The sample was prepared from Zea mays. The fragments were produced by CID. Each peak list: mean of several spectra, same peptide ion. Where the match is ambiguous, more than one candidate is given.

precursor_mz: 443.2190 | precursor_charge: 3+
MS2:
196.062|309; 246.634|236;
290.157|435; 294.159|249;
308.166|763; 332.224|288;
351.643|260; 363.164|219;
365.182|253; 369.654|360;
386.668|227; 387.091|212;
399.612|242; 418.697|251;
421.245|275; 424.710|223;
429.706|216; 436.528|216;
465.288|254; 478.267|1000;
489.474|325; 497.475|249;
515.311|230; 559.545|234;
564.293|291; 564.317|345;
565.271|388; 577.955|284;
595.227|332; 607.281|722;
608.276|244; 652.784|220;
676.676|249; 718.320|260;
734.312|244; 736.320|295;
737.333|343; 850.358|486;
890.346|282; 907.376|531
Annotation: y3 332.224, y4²⁺ 246.634, y5 607.281, y6 736.320, y7 850.358, y8 907.376, b3 308.166, b4 421.245, b5 478.267, b8²⁺ 418.697, y6-H2O 718.320, y8-NH3 890.346, b3-H2O 290.157, y5 isotope 608.276
Putative peptide: HVAIGNEDC[Carbamidomethyl]GKK (prob. 99%)
Mods: carbamidomethylation on C9
Elemental formula: C54H90N18O19S